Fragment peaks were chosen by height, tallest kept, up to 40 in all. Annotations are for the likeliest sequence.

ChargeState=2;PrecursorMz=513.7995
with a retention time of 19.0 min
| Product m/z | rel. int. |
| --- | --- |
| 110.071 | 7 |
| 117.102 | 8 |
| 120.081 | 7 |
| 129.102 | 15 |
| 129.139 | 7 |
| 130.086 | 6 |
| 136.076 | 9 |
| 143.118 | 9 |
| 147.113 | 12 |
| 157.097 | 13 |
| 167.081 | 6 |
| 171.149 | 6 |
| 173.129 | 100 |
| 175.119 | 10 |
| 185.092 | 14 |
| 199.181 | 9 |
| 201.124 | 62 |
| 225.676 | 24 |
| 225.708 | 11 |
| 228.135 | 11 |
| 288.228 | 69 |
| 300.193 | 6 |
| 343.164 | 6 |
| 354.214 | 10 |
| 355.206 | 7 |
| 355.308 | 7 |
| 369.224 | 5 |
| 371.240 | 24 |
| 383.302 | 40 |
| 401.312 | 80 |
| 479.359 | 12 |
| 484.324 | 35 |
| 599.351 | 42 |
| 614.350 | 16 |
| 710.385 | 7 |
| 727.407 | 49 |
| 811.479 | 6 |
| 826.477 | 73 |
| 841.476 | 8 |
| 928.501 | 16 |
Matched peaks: [(175.119, "y1"), (371.240, "y3"), (484.324, "y4"), (599.351, "y5"), (727.407, "y6"), (826.477, "y7"), (201.124, "b2"), (300.193, "b3"), (354.214, "y3-NH3"), (710.385, "y6-NH3"), (355.206, "y6-H2O++"), (173.129, "a2"), (228.135, "int(VQ)"), (343.164, "int(VQD)")]
Peptide candidates:
1. TVVQDIPVR - 99%
Modified residues: none; Formula: C45H79N13O14; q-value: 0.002; Precursor neutral mass: 1025.584 Da; Cleavage: one end was not made by the enzyme

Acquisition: The proteins underwent trypsin digestion. Fragmentation: HCD; instrument: Orbitrap Exploris 240.